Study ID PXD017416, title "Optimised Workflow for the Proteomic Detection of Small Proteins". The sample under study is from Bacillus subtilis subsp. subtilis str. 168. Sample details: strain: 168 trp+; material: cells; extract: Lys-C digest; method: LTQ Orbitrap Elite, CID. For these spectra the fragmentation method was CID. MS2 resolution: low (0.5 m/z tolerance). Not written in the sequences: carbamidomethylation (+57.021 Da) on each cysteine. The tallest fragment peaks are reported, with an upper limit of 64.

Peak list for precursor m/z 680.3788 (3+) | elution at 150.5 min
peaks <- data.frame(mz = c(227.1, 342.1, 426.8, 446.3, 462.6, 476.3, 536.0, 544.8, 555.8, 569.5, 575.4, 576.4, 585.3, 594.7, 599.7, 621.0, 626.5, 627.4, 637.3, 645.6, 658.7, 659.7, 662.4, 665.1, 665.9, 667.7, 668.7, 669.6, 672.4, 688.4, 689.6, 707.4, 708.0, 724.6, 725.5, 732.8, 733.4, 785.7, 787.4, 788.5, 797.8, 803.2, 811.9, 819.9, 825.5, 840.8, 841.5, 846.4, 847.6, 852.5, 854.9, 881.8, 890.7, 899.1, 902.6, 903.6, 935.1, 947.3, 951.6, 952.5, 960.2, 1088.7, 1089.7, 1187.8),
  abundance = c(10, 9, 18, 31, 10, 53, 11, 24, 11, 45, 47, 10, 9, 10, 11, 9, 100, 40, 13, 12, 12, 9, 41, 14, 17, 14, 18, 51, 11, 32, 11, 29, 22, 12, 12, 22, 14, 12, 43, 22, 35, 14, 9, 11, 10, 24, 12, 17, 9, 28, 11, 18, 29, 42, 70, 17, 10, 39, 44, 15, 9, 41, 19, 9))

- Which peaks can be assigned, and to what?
  y4 = 446.3 | y5 +E = 575.4 | y6 +L = 688.4 | y7 +V = 787.4 | y8 +D = 902.6 | y9 +W = 1088.7 | y9++ = 544.8 | y10 +V = 1187.8 | y10++ = 594.7 | y12++ +PE = 707.4 | y15++ +RVQ = 899.1 | b7 = 852.5 | b7++ = 426.8 | b8 +V = 951.6 | b8++ = 476.3 | b9++ +W = 569.5 | b13++ = 797.8 | b15++ +SV = 890.7 | b16++ +I = 947.3 | y9-H2O++ = 536.0 | b5 or b10++ = 626.5 | y5 M+1 = 576.4 | y6 M+1 = 689.6 | y7 M+1 = 788.5 | y8 M+1 = 903.6 | b8 M+1 = 952.5 | y9 M+1 = 1089.7

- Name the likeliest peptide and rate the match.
  * IERVQPEVWDVLESVIK - 0.99

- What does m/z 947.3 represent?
  The peak at m/z 947.3 is b16++: the first 16 residues (IERVQPEVWDVLESVI), charge 2+.

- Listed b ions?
  b7, b8, b9, b13, b15 and b16.

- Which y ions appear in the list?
  y4, y5, y6, y7, y8, y9, y10, y12 and y15.